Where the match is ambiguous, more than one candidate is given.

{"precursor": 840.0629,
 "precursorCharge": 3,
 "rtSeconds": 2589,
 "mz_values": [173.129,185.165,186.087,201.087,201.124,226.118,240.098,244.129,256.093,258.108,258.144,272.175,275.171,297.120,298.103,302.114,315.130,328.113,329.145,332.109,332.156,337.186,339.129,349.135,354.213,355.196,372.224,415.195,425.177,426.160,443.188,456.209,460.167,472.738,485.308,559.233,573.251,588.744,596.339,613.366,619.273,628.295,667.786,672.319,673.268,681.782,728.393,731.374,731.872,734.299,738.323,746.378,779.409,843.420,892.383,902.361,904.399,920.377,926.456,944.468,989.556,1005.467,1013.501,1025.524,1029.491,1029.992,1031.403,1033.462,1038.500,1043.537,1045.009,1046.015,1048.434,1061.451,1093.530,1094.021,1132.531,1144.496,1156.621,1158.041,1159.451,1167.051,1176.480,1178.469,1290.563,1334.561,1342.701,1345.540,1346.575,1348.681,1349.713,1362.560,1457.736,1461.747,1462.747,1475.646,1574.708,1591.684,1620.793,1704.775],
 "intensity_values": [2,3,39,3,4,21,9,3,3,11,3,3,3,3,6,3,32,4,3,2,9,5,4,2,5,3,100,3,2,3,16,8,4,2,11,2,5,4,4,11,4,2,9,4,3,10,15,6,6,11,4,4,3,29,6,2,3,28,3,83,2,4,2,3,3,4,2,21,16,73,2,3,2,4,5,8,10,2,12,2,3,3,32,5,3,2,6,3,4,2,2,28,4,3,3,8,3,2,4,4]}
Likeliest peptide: NAEQPDDKYDWIVTDDQLPQK, probability 0.99
Modified residues: none | Share of listed intensity explained: 81% | Bonds covered: 15 of 20 | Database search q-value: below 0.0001 | From protein: Asparaginase (ansA, Q0KAG0) | Species: Cupriavidus necator | Measured neutral mass: 2517.167 Da | Order not fixed by the main ion series: N1-A2, P5-K8, Q20-K21
Fragment matches: internal VT-CO (173.129); b2 (186.087); internal AE (201.087); internal VT (201.124); internal QP (226.118); internal EQ-H2O (240.098); internal DK (244.129); internal EQ (258.108); y2-NH3 (258.144); y2 (275.171); b3-H2O (297.120); b3-NH3 (298.103); internal DW (302.114); b3 (315.130); internal PDD (328.113); internal AEQ (329.145); internal TDD (332.109); y3-H2O (354.213); y3-NH3 (355.196); y3 (372.224); a4 (415.195); b4-H2O (425.177); b4-NH3 (426.160); b4 (443.188); internal PDDK (456.209); internal TDDQ (460.167); y8++ (472.738); y4 (485.308); b10++ (588.744); y5-NH3 (596.339); y5 (613.366); internal PDDKY (619.273); b11-NH3++ (673.268); b11++ (681.782); y6 (728.393); internal PDDKYD (734.299); b12++ (738.323); y7 (843.420); y8-H2O (926.456); y8 (944.468); y9-H2O (1025.524); y17-H2O++ (1029.491); y17-NH3++ (1029.992); a9 (1033.462); y17++ (1038.500); y9 (1043.537); b9 (1061.451); y18-H2O++ (1093.530); y18-NH3++ (1094.021); y10 (1156.621); y19-H2O++ (1158.041); b10-NH3 (1159.451); y19++ (1167.051); b10 (1176.480); a11 (1334.561); y11 (1342.701); b11-NH3 (1345.540); b11 (1362.560); y12 (1457.736); b12 (1475.646); b13 (1574.708); y13 (1620.793)

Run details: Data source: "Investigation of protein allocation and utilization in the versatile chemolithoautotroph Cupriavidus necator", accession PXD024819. Sample: Cupriavidus necator H16. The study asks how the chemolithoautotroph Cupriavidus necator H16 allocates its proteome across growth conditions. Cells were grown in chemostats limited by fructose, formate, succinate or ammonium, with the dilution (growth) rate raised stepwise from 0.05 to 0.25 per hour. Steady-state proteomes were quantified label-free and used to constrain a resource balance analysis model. Sample details: strain: H16 (DSM 428); genome: GCA_000009285.2; material: whole cells; setting: chemostat steady state; medium: minimal medium, ammonium limitation (fructose carbon source); dilution rate: 0.20 per hour. Enzyme: trypsin. For these measurements the instrument was Q Exactive HF and fragmentation was done by HCD.